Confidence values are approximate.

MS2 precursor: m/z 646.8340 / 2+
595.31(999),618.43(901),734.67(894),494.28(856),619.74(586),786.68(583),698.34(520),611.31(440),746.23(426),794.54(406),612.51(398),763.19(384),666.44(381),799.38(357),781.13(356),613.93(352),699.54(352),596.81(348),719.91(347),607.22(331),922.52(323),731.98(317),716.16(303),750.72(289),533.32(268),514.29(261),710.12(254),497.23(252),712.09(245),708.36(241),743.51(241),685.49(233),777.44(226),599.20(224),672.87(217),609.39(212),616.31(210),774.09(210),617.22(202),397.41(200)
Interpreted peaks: y4 (494.28) | y5 (595.31) | b6-H2O (609.39) | y6 (666.44) | b7 (698.34) | y7-NH3 (777.44) | y7 (794.54) | b8 (799.38) | y8 (922.52)
Plausible peptides:
- DGVVQQATPHIQ (confident)
Mods: none | Molecular formula: C55H89N17O19 | Calculated monoisotopic mass: 1291.6521 Da | Share of listed intensity explained: 28% | Cleavages seen: 5 of 11 | Measured neutral mass: 1291.653 Da

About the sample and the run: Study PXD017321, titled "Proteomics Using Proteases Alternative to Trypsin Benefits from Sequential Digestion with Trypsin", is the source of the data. The sample was taken from Schizosaccharomyces pombe OY26. Recorded for this sample: strain: oy26; material: whole cell lysate; extract: in-gel digest with AspN. enzyme=Asp-N. Measured on LTQ Orbitrap Elite (CID). Fragments were measured at unit resolution, so match them within 0.5 m/z.